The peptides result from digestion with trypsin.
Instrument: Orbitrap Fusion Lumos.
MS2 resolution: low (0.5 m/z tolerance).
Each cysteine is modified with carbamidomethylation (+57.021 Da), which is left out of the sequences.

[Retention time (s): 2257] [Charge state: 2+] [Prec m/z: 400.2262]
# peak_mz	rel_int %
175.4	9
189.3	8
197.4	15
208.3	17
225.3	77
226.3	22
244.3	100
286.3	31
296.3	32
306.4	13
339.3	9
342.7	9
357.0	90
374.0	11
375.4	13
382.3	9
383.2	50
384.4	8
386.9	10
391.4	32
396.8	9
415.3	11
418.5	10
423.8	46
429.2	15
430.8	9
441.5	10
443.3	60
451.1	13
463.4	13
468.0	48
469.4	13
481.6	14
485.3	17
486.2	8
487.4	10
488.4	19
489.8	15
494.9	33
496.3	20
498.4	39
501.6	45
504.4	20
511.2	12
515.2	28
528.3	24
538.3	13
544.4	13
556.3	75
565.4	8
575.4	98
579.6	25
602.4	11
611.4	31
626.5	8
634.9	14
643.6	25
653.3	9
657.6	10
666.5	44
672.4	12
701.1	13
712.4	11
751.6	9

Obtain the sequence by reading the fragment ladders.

The precursor has m/z 400.2262 and charge 2+, which gives a neutral mass of 798.438 Da.

y-ion series, C-terminus onward, starting at 19.018 (water plus a proton):
y2 244.3: +225.3 = a gap that may be K/Q + P (this step gives no order)
y4 504.4: +260.1 = a gap that may be E + M, or F + L/I, or L/I + M(+15.99), or P + Y (this step gives no order)
y5 575.4: +71.0 = A
y6 712.4: +137.0 = H
Step from the final y ion to the whole peptide (MH+): 87.0 = S

The b series is read from the N-terminus and starts from a proton (1.007):
b 296.3: +295.3 = unidentified residues
b 443.3: +147.0 = F
b 556.3: +113.0 = L/I
b 653.3: +97.0 = P
Gap from the last b ion to MH+ - H2O: 128.1 = K/Q

For the matched peptide, SHAFLPK, the calculated mass is 798.439 Da. Caveat: nothing in these steps tells L from I or K from Q.

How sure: 0.99
Interpreted peaks: [(244.3, "y2 +PK"), (504.4, "y4 +FL"), (575.4, "y5 +A"), (712.4, "y6 +H"), (357.0, "y6++"), (296.3, "b3 +SHA"), (443.3, "b4 +F"), (556.3, "b5 +L"), (653.3, "b6 +P"), (339.3, "y3-H2O"), (487.4, "y4-NH3"), (538.3, "b5-H2O"), (391.4, "p-H2O++")]